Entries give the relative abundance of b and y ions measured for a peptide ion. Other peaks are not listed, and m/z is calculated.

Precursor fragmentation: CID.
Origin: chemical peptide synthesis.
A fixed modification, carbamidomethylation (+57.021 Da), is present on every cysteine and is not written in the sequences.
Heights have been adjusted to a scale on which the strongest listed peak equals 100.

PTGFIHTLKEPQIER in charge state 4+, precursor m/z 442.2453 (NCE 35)
175.119,2.7(y1+)  199.108,6.2(b2+)  209.126,0.7(y3++)
256.129,0.6(b3+)  273.156,0.3(y4++)  300.503,0.1(y7+++)
304.162,3.8(y2+)  321.682,30.9(y5++)  327.174,13.5(b6++)
338.198,0.2(y8+++)  371.880,0.8(y9+++)  375.541,2.1(b10+++)
377.698,2.7(b7++)  386.203,0.6(y6++)  403.198,4.2(b4+)
407.892,1.3(b11+++)  417.246,18.0(y3+)  417.567,18.0(y10+++)
450.579,6.8(b12+++)  455.261,3.1(y11+++)  488.273,3.0(b13+++)
498.287,7.2(b9++)  504.284,2.3(y12+++)  506.793,5.4(y8++)
516.282,7.2(b5+)  531.287,1.4(b14+++)  545.304,13.3(y4+)
557.317,100.0(y9++)  562.809,6.1(b10++)  611.335,0.4(b11++)
625.846,7.3(y10++)  642.357,11.0(y5+)  653.341,0.6(b6+)
675.364,0.6(b12++)  682.388,2.2(y11++)  731.906,0.3(b13++)
754.388,0.2(b7+)  755.922,1.5(y12++)  771.400,3.5(y6+)
784.433,0.6(y13++)  796.428,0.1(b14++)  867.472,0.4(b8+)
899.495,0.8(y7+)  995.567,0.1(b9+)  1012.579,0.2(y8+)

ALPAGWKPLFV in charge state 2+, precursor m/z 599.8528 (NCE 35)
185.128,0.5(b2+)  265.155,1.2(y2+)  282.181,0.4(b3+)
302.197,0.1(y5++)  353.218,1.3(b4+)  378.239,0.1(y3+)
395.237,0.1(y6++)  410.240,1.5(b5+)  411.237,0.6(b8++)
459.266,0.1(y8++)  475.292,2.6(y4+)  507.792,100.0(y9++)
541.313,4.2(b10++)  564.334,0.5(y10++)  603.386,0.1(y5+)
724.414,1.7(b7+)  789.466,1.8(y6+)  821.467,0.1(b8+)
846.487,3.3(y7+)  917.524,0.6(y8+)  934.551,1.3(b9+)
1014.577,2.3(y9+)  1081.619,0.8(b10+)

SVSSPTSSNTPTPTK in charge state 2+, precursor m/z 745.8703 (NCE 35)
248.160,0.4(y2+)  274.140,2.7(b3+)  345.213,17.7(y3+)
361.172,4.1(b4+)  423.222,0.5(y8++)  446.261,2.6(y4+)
458.225,1.2(b5+)  517.262,2.4(y10++)  543.314,30.0(y5+)
559.272,4.6(b6+)  565.788,66.7(y11++)  609.304,37.6(y12++)
644.361,36.9(y6+)  646.304,3.6(b7+)  652.820,100.0(y13++)
702.354,5.5(y14++)  733.336,2.7(b8+)  758.404,10.2(y7+)
845.436,22.7(y8+)  847.379,3.7(b9+)  932.468,14.7(y9+)
948.427,17.2(b10+)  1033.516,7.5(y10+)  1045.480,1.3(b11+)
1130.569,75.0(y11+)  1146.527,12.3(b12+)  1217.601,10.3(y12+)
1243.580,0.4(b13+)  1304.633,21.9(y13+)  1344.628,4.3(b14+)

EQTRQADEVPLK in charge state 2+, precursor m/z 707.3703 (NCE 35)
258.108,0.2(b2+)  260.197,3.2(y2+)  357.250,49.7(y3+)
359.156,0.3(b3+)  386.216,0.1(y7++)  415.194,0.5(b7++)
456.318,24.6(y4+)  479.715,2.5(b8++)  515.257,2.6(b4+)
528.296,1.4(y9++)  529.249,2.8(b9++)  577.775,4.0(b10++)
585.361,34.8(y5+)  634.318,4.0(b11++)  642.849,16.9(y11++)
643.316,16.9(b5+)  700.388,2.9(y6+)  714.353,1.2(b6+)
771.425,1.7(y7+)  829.380,57.9(b7+)  899.483,2.7(y8+)
958.422,43.2(b8+)  1055.584,0.8(y9+)  1057.491,100.0(b9+)
1154.544,0.5(b10+)  1156.632,0.8(y10+)  1267.628,13.1(b11+)
1284.691,0.3(y11+)

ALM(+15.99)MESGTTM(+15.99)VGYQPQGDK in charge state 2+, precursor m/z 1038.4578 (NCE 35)
319.161,3.7(y3+)  332.164,2.8(b3+)  447.220,2.0(y4+)
463.204,1.5(b4+)  496.246,0.2(y9++)  544.273,100.0(y5+)
592.247,7.5(b5+)  620.287,0.4(y11++)  672.331,24.5(y6+)
679.279,6.0(b6+)  699.322,0.2(y13++)  736.300,3.2(b7+)
807.359,1.2(y15++)  835.394,14.5(y7+)  837.348,8.1(b8+)
872.879,0.7(y16++)  892.416,80.9(y8+)  938.396,6.0(b9+)
946.397,9.0(y17++)  991.484,32.4(y9+)  1002.939,2.5(y18++)
1085.431,10.6(b10+)  1138.520,18.7(y10+)  1184.500,33.6(b11+)
1239.567,20.1(y11+)  1241.521,9.4(b12+)  1340.615,10.3(y12+)
1397.637,16.8(y13+)  1404.584,24.6(b13+)  1484.669,17.7(y14+)
1532.643,52.6(b14+)  1613.711,3.6(y15+)  1629.696,0.6(b15+)
1744.752,2.9(y16+)  1757.754,5.1(b16+)  1814.776,1.2(b17+)
1929.803,1.6(b18+)

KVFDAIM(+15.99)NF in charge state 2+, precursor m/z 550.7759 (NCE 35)
166.086,7.5(y1+)  228.171,4.7(b2+)  280.129,32.2(y2+)
281.155,3.3(b5++)  337.697,0.2(b6++)  375.239,26.1(b3+)
411.215,6.4(b7++)  427.165,89.1(y3+)  468.236,23.0(b8++)
490.266,14.4(b4+)  540.249,25.6(y4+)  561.303,23.4(b5+)
611.286,9.0(y5+)  674.387,100.0(b6+)  726.313,26.1(y6+)
821.423,72.8(b7+)  873.381,11.0(y7+)  935.466,26.5(b8+)
972.450,0.9(y8+)

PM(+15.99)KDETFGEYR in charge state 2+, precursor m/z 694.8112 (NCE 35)
245.095,24.6(b2+)  309.134,7.1(b5++)  336.161,0.7(y5++)
338.182,66.7(y2+)  373.190,16.1(b3+)  386.685,0.6(y6++)
433.192,1.2(b7++)  451.206,1.7(y7++)  467.225,4.6(y3+)
488.217,13.2(b4+)  524.246,25.1(y4+)  526.224,1.1(b9++)
572.767,37.4(y9++)  617.260,14.9(b5+)  646.285,46.9(y10++)
671.315,28.7(y5+)  718.308,6.8(b6+)  772.362,45.2(y6+)
865.376,11.4(b7+)  901.405,67.7(y7+)  922.398,2.6(b8+)
1016.432,100.0(y8+)  1051.440,41.9(b9+)  1144.527,94.5(y9+)
1214.503,5.9(b10+)  1291.562,2.6(y10+)

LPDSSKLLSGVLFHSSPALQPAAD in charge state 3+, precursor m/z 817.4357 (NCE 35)
276.119,0.7(y3+)  326.171,0.2(b3+)  371.211,0.2(b7++)
373.172,50.1(y4+)  413.203,0.1(b4+)  471.269,0.1(b9++)
500.235,0.2(b5+)  501.230,13.0(y5+)  547.267,0.3(y11++)
549.314,0.5(b11++)  605.856,1.2(b12++)  614.314,2.0(y6+)
620.801,0.3(y12++)  628.330,0.7(b6+)  677.344,0.7(y13++)
679.390,1.9(b13++)  685.352,1.0(y7+)  741.414,2.0(b7+)
747.919,2.3(b14++)  755.388,1.8(y15++)  782.404,9.7(y8+)
791.435,1.9(b15++)  798.904,2.2(y16++)  834.951,10.8(b16++)
854.498,1.2(b8+)  855.446,0.7(y17++)  869.436,0.6(y9+)
883.478,1.4(b17++)  911.989,0.5(y18++)  918.996,16.3(b18++)
941.530,1.0(b9+)  956.468,1.3(y10+)  975.538,100.0(b19++)
976.036,100.0(y19++)  998.552,0.3(b10+)  1019.552,0.7(y20++)
1063.068,0.5(y21++)  1088.094,0.5(b21++)  1093.527,0.6(y11+)
1097.620,0.9(b11+)  1120.582,3.5(y22++)  1123.613,7.9(b22++)
1159.131,0.7(b23++)  1169.108,0.2(y23++)  1210.704,0.5(b12+)
1240.596,0.7(y12+)  1353.680,0.2(y13+)  1357.773,0.4(b13+)
1494.832,0.1(b14+)  1668.896,0.2(b16+)  1765.948,0.1(b17+)
1951.065,0.1(y19+)

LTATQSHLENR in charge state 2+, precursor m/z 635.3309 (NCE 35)
215.139,4.6(b2+)  286.176,0.9(b3+)  289.162,43.1(y2+)
334.677,0.6(y5++)  370.190,2.6(b7++)  378.193,0.9(y6++)
387.224,7.8(b4+)  418.204,36.4(y3+)  442.223,4.7(y7++)
491.254,25.7(b9++)  492.746,53.5(y8++)  515.282,8.7(b5+)
528.265,93.9(y9++)  531.289,41.4(y4+)  548.275,2.7(b10++)
578.789,46.6(y10++)  602.314,13.7(b6+)  668.347,53.0(y5+)
739.373,19.2(b7+)  755.379,100.0(y6+)  852.457,26.5(b8+)
883.438,40.9(y7+)  981.500,49.6(b9+)  984.486,22.0(y8+)
1055.523,24.0(y9+)  1095.543,8.6(b10+)  1156.571,0.9(y10+)

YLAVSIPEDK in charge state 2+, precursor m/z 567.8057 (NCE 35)
262.140,1.9(y2+)  277.155,35.3(b2+)  301.163,0.1(y5++)
344.679,0.1(y6++)  348.192,25.4(b3+)  391.182,0.6(y3+)
394.213,0.2(y7++)  429.732,1.2(y8++)  447.260,21.6(b4+)
486.274,0.6(y9++)  488.235,37.0(y4+)  534.292,6.3(b5+)
601.319,14.0(y5+)  647.376,9.9(b6+)  688.351,71.9(y6+)
744.429,0.2(b7+)  787.420,33.2(y7+)  858.457,100.0(y8+)
873.472,1.1(b8+)  971.541,1.7(y9+)  988.499,0.9(b9+)